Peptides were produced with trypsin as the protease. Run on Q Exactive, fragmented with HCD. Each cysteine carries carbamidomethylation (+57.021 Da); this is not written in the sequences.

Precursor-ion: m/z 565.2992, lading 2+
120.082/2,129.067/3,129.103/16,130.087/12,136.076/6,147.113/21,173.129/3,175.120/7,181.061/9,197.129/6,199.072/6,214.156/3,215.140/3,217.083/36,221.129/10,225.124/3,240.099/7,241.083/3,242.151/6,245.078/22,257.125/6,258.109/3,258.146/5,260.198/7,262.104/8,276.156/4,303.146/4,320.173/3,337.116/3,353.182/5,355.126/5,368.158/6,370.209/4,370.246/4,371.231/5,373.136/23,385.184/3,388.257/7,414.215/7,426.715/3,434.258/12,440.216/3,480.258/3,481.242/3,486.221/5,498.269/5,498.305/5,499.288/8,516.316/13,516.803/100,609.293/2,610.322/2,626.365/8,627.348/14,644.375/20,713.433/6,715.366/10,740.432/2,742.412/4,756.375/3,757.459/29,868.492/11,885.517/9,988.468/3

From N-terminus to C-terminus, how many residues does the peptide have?
Length: 9 residues.

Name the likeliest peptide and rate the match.
ENEIQDLLR [0.99]

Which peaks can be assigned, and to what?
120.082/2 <?>,129.067/3 <?>,129.103/16 <?>,130.087/12 <?>,136.076/6 <?>,147.113/21 <?>,173.129/3 <?>,175.120/7 <y1>,181.061/9 <?>,197.129/6 <?>,199.072/6 <?>,214.156/3 <?>,215.140/3 <?>,217.083/36 <?>,221.129/10 <?>,225.124/3 <?>,240.099/7 <?>,241.083/3 <?>,242.151/6 <?>,245.078/22 <?>,257.125/6 <?>,258.109/3 <?>,258.146/5 <?>,260.198/7 <?>,262.104/8 <?>,276.156/4 <?>,303.146/4 <?>,320.173/3 <?>,337.116/3 <?>,353.182/5 <?>,355.126/5 <b3-H2O>,368.158/6 <?>,370.209/4 <?>,370.246/4 <?>,371.231/5 <?>,373.136/23 <b3>,385.184/3 <?>,388.257/7 <?>,414.215/7 <?>,426.715/3 <?>,434.258/12 <?>,440.216/3 <?>,480.258/3 <?>,481.242/3 <?>,486.221/5 <b4>,498.269/5 <?>,498.305/5 <y4-H2O>,499.288/8 <y4-NH3>,516.316/13 <y4>,516.803/100 <?>,609.293/2 <?>,610.322/2 <?>,626.365/8 <y5-H2O>,627.348/14 <y5-NH3>,644.375/20 <y5>,713.433/6 <?>,715.366/10 <?>,740.432/2 <y6-NH3>,742.412/4 <?>,756.375/3 <?>,757.459/29 <y6>,868.492/11 <y7-H2O>,885.517/9 <?>,988.468/3 <?>

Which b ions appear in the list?
b3 and b4.